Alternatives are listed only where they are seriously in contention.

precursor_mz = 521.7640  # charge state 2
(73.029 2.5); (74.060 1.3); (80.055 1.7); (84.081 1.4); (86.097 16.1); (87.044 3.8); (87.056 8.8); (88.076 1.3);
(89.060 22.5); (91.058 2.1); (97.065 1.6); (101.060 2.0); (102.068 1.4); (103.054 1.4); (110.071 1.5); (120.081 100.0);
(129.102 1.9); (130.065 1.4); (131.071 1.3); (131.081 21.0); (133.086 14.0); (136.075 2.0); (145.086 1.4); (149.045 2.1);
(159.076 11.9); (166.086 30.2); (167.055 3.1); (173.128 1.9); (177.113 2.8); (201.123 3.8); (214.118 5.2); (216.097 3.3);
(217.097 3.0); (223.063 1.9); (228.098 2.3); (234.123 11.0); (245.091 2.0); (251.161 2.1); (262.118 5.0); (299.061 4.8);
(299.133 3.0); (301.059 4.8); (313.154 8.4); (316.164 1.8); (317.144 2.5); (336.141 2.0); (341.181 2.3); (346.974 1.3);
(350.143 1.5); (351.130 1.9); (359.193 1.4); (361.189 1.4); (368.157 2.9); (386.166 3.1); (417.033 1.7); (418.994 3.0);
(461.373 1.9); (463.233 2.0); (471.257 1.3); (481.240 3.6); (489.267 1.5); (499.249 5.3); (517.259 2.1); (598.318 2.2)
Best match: SAGTSLVNFF [0.99]
Modifications: none | Precursor mass error: +0.3 ppm | Matched intensity: 67% | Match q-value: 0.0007 | Measured neutral mass: 1041.513 Da | Termini: one end was not made by the enzyme
Fragment assignments: 74.060 (immonium T); 86.097 (immonium L/I); 87.056 (immonium N); 120.081 (immonium F); 131.081 (a2); 159.076 (b2); 166.086 (y1); 173.128 (SL-CO internal); 201.123 (SL internal); 214.118 (VN internal); 216.097 (b3); 234.123 (NF-CO internal); 262.118 (NF internal); 299.133 (b4-H2O); 313.154 (y2); 317.144 (b4); 359.193 (GTSL internal); 386.166 (b5-H2O); 489.267 (a6); 499.249 (b6-H2O); 517.259 (b6); 598.318 (b7-H2O)

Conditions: Experimental condition: material: liver. Enzyme used for proteolysis: trypsin. Dissociation method: HCD.